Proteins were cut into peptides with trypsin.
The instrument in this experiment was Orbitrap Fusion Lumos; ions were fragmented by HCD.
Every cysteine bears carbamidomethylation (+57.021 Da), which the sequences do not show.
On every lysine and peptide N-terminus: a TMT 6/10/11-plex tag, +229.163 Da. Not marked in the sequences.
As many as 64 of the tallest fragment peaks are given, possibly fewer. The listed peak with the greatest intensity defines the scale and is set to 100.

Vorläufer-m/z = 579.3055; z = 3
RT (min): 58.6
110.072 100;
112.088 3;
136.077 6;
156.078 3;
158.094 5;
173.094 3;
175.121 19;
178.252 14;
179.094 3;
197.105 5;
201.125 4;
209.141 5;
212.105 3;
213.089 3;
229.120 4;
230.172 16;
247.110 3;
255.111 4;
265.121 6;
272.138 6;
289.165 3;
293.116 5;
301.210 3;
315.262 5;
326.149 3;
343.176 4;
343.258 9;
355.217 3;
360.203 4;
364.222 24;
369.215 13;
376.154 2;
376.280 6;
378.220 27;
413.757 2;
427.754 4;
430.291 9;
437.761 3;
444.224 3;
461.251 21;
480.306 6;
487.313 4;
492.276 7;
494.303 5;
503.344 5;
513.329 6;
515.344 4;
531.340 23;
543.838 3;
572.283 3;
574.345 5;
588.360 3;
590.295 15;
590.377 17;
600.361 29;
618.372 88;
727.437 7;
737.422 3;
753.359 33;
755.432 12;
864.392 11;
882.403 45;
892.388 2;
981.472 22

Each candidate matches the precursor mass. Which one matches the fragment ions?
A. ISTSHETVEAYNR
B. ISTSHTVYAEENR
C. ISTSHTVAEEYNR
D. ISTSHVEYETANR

Candidate D, ISTSHVEYETANR. Compare the matched b and y ions: 9 for A, 9 for B, 9 for C and 16 for D.

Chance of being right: 0.99
Assignments:
175.121: y1
289.165: y2
360.203: y3
461.251: y4
590.295: y5
753.359: y6
882.403: y7
981.472: y8
343.258: b1
430.291: b2
531.340: b3
618.372: b4
755.432: b5
378.220: b5²⁺
427.754: b6²⁺
492.276: b7²⁺
158.094: y1-NH3
272.138: y2-NH3
343.176: y3-NH3
444.224: y4-NH3
572.283: y5-H2O
864.392: y7-H2O
513.329: b3-H2O
600.361: b4-H2O
737.422: b5-H2O
369.215: b5-H2O²⁺
315.262: a1
503.344: a3
590.377: a4
727.437: a5
173.094: internal-TA
201.125: internal-VE-CO
229.120: internal-VE
265.121: internal-EY-CO
293.116: internal-EY
326.149: internal-TSH
110.072: imm(H)
112.088: imm(R-NH3)
136.077: imm(Y)
230.172: whole tag